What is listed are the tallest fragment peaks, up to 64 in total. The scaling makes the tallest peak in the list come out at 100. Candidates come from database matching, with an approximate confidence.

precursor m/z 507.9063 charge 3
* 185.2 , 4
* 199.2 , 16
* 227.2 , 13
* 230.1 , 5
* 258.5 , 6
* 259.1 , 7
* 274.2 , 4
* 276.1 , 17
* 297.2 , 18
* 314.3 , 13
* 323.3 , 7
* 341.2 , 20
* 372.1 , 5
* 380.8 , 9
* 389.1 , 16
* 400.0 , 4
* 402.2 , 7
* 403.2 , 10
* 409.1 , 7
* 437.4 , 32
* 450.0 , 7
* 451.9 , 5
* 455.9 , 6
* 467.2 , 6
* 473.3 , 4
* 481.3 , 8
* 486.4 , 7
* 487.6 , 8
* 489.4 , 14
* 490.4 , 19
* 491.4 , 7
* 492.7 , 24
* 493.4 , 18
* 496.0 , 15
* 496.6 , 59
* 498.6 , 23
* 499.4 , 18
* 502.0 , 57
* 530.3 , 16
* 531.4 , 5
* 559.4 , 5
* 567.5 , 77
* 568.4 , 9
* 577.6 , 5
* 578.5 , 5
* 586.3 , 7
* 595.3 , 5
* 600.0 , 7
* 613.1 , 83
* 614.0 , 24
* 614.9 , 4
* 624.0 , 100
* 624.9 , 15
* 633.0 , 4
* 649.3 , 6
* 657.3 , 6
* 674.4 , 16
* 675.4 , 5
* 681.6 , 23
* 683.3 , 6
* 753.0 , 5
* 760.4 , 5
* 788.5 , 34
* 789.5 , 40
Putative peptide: C[+57.0215]DLMEIDENKVR
ID confidence: 0.99
Mass error: +0.5 ppm
Bonds covered: 8 of 11
Protein: Histone deacetylase interacting domain-containing protein (CHLRE_03g180800v5, A0A2K3DXQ9)
Position in protein: 340-351
Observed mass: 1520.697 Da
Peak annotations:
y2: 274.2
b2: 276.1
y6 2+: 380.8
b3: 389.1
y3: 402.2
y7 2+: 437.4
y9 2+: 567.5
y10 2+: 624.0
b5: 649.3
b11 2+: 674.4
y11 2+: 681.6
y6: 760.4

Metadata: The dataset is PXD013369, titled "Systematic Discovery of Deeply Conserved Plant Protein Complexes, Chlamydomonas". In terms of species, the sample is from Chlamydomonas reinhardtii. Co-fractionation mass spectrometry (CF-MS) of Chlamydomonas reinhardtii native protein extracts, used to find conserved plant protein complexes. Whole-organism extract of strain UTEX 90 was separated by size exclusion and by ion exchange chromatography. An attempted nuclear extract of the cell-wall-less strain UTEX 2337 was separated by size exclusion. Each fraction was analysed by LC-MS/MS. Sample conditions: run type: fraction series; strain: UTEX 2337 (cell wall-less); material: whole cells; extract: nuclear extract (CelLytic PN kit); method: size exclusion fractionation (BioSep-SEC-s4000), Orbitrap Fusion; fraction: 27. The proteins underwent trypsin digestion. Fragment tolerance: 0.5 m/z.